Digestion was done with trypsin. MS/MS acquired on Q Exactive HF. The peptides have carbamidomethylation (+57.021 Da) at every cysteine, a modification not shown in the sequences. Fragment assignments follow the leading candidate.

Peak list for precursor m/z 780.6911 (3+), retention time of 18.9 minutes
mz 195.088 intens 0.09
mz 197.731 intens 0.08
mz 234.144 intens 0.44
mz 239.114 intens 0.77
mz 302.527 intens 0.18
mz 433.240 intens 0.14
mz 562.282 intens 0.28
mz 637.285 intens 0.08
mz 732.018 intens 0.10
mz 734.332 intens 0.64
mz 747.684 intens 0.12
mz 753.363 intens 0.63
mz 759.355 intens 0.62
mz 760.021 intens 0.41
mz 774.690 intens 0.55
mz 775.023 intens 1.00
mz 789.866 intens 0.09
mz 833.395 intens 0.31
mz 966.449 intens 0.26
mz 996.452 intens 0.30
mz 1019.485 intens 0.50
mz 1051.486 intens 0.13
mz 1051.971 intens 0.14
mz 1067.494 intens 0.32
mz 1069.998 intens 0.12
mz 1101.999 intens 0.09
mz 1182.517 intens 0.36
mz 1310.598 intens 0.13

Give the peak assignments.
- 234.144: y2 +SK
- 433.240: y4 +AQ
- 562.282: y5 +E
- 734.332: y7 +GD
- 833.395: y8 +V
- 996.452: y9 +Y
- 1067.494: y10 +A
- 1182.517: y11 +D
- 1310.598: y12 +K
- 1051.486: y20++
- 1101.999: y21++ +T
- 239.114: b2 +HT
- 637.285: b12++
- 1069.998: y21-CH4SO++
- 966.449: b10-CH4SO
- 759.355: p-CH4SO+++
- 774.690: p-H2O+++
- 775.023: p-NH3+++

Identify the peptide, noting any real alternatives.
HTGVM[+15.9949]VGM[+15.9949]GQKDAYVGDEAQSK
Confidence in the match: firm

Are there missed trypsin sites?
1 in total, after K11.

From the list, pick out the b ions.
b2 and b12.